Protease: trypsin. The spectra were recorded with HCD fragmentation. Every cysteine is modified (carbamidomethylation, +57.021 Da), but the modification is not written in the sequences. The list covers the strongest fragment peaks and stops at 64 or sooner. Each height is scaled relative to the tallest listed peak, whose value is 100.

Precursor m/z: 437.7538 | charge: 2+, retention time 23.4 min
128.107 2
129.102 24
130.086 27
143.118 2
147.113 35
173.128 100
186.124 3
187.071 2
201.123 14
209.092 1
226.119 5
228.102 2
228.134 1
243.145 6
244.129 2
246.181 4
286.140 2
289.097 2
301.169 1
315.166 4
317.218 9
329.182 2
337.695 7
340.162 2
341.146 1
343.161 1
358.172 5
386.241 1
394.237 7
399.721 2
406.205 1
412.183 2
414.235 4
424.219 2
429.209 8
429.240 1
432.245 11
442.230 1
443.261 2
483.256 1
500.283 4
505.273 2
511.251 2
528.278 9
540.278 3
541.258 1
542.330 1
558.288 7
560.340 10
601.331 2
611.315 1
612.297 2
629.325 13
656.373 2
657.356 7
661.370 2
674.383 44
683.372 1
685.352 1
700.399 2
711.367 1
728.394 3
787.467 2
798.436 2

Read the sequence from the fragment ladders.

For the precursor at m/z 437.7538 in charge state 2+, the neutral mass is 873.493 Da.

Starting from water plus a proton (19.018), the y series reads from the C-terminus:
y1 147.113: +128.095 = K
y2 246.181: +99.068 = V
y3 317.218: +71.037 = A
y4 432.245: +115.027 = D
y5 560.340: +128.095 = K
y6 674.383: +114.043 = N
y7 787.467: +113.084 = L/I
From the last y ion to the intact peptide (MH+): 87.03 = S

Series: b; read from: N-terminus; start: a proton (1.007):
b2 201.123: +200.116 = a gap, perhaps L/I + S, or T + V
b3 315.166: +114.043 = N
b4 443.261: +128.095 = K
b5 558.288: +115.027 = D
b6 629.325: +71.037 = A
b7 728.394: +99.069 = V
From the last b ion to the whole peptide (MH+, less water): 128.10 = K

The matched peptide is SLNKDAVK, calculated mass 873.492 Da. Caveat: nothing in these steps tells L from I.

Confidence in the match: confident, 99%
Fragment ions:
129.102: y1-H2O
130.086: y1-NH3
147.113: y1
173.128: a2
187.071: DA internal
201.123: b2
228.134: LN internal
243.145: NK internal
244.129: KD internal
246.181: y2
286.140: DAV internal
315.166: b3
317.218: y3
329.182: y6-NH3^2
337.695: y6^2
358.172: NKD internal
394.237: y7^2
414.235: y4-H2O
429.209: NKDA internal
429.240: prec-NH3^2
432.245: y4
443.261: b4
540.278: b5-H2O
541.258: b5-NH3
542.330: y5-H2O
558.288: b5
560.340: y5
601.331: a6
611.315: b6-H2O
612.297: b6-NH3
629.325: b6
656.373: y6-H2O
657.356: y6-NH3
674.383: y6
700.399: a7
711.367: b7-NH3
728.394: b7
787.467: y7